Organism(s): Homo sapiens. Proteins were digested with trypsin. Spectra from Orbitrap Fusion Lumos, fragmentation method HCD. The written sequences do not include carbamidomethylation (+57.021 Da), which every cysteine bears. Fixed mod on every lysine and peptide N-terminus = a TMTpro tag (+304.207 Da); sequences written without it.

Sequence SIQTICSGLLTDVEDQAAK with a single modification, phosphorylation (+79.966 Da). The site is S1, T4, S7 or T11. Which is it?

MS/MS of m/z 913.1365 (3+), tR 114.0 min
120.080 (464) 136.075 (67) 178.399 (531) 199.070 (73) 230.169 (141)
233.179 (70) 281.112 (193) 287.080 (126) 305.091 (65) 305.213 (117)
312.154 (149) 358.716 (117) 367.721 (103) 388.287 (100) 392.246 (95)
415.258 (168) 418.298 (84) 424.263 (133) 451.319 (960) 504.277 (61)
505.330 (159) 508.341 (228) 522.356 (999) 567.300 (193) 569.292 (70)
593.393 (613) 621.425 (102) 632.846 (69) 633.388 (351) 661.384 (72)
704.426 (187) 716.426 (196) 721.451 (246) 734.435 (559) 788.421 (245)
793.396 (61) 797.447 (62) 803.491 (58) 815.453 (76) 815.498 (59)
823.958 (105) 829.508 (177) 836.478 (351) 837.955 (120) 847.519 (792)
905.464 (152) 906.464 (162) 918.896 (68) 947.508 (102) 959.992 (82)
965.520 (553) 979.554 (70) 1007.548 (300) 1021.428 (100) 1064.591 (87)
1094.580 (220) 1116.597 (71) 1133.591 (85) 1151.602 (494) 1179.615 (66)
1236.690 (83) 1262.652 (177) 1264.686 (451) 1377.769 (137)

It sits on T11: SIQTICSGLLT[+79.9663]DVEDQAAK. b7 at 1094.580, b8 at 1151.602 and b9 at 1264.686: consistent with T11, not with S7. Checked against b4 at 734.435, b5 at 847.519 and b8 at 1151.602: T11 fits, no fit for T4. There is a fit between b4 at 734.435, b5 at 847.519 and b8 at 1151.602 and T11, and none between b4 at 734.435, b5 at 847.519 and b8 at 1151.602 and S1.

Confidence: confident, 99%
Peak annotations: {"451.319": "y1", "522.356": "y2", "593.393": "y3", "721.451": "y4", "836.478": "y5", "965.520": "y6", "1064.591": "y7", "1179.615": "y8", "392.246": "b1", "505.330": "b2", "633.388": "b3", "734.435": "b4", "847.519": "b5", "1007.548": "b6", "1094.580": "b7", "1151.602": "b8", "1264.686": "b9", "1377.769": "b10", "704.426": "y4-NH3", "947.508": "y6-H2O", "1262.652": "y9-H3PO4", "716.426": "b4-H2O", "829.508": "b5-H2O", "1133.591": "b8-H2O", "979.554": "a6", "1236.690": "a9", "287.080": "internal-CSG-H2O", "305.091": "internal-CSG", "305.213": "whole tag"}